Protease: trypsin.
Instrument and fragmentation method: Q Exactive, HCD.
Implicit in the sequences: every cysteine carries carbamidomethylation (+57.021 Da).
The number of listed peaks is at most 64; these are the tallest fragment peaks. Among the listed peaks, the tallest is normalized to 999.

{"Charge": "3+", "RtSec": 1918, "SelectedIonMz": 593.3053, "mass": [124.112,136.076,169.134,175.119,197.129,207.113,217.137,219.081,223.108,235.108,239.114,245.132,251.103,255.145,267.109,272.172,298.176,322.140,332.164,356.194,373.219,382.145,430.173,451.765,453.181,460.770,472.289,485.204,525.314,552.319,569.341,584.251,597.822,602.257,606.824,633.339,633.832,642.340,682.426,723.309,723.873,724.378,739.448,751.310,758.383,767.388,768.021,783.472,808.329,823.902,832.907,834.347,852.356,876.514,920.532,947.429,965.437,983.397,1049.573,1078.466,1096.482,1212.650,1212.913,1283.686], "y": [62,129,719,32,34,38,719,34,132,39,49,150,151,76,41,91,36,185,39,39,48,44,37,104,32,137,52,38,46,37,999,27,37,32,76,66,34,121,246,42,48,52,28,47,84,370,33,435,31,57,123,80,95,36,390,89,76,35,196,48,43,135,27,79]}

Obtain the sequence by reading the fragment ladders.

Precursor neutral mass is 1776.894 Da (m/z 593.3053, charge state 3+).

y series read C-terminus first; origin at water plus a proton (19.018):
y1 175.119: +156.101 = R
y2 272.172: +97.053 = P
y3 373.219: +101.047 = T
y4 472.289: +99.070 = V
y5 569.341: +97.052 = P
y6 682.426: +113.085 = L/I
y7 783.472: +101.046 = T
y8 920.532: +137.060 = H
y9 1049.573: +129.041 = E
y11 1283.686: +234.113 = possibly A + Y, or F + S, or H + P (order not shown)
From the end of the y ladder to the whole peptide (MH+): 494.22 = a gap, left open

b ladder, starting at 1.007 for a proton, read from the N-terminus:
b2 245.132: +244.125 = possibly F + P, or L/I + M (order not shown)
b3 332.164: +87.032 = S
b(n) 1096.482: +764.318 = a gap, left open

Across the two ladders, b 332.164 to the complement of y 1283.686: 163.06 = Y

The steps fix <gap 244.125>SY<gap 234.113>EHTLPVTPR, where a mass stands for residues that they leave open. Mass does not tell L from I, so L stands for either.

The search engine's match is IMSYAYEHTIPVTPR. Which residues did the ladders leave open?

The gap of 244.125 is IM, calculated 244.125.
The gap of 234.113 is AY, calculated 234.100.
The whole peptide comes to 1776.887 Da, against 1776.894 measured.

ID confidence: secure, 99%
Peak assignments:
immonium Y: 136.08
internal PV-CO: 169.13
y1: 175.12
internal PV: 197.13
internal YA-CO: 207.11
a2: 217.14
internal MS: 219.08
internal SY-CO: 223.11
internal YA: 235.11
internal HT: 239.11
b2: 245.13
internal SY: 251.10
y2-NH3: 255.15
internal EH: 267.11
y2: 272.17
internal PVT: 298.18
internal SYA: 322.14
b3: 332.16
y3-NH3: 356.19
y3: 373.22
internal MSY: 382.15
internal YEH: 430.17
y8-H2O 2+: 451.77
internal MSYA: 453.18
y8 2+: 460.77
y4: 472.29
internal SYAY: 485.20
y5-NH3: 552.32
y5: 569.34
y10-H2O 2+: 597.82
y10 2+: 606.82
y11-H2O 2+: 633.34
y11-NH3 2+: 633.83
y11 2+: 642.34
y6: 682.43
y12 2+: 723.87
y12 2+ 13C: 724.38
y13-H2O 2+: 758.38
y13 2+: 767.39
y7: 783.47
y14-H2O 2+: 823.90
y14 2+: 832.91
y8: 920.53
y9: 1049.57
b9-H2O: 1078.47
b9: 1096.48
y11: 1283.69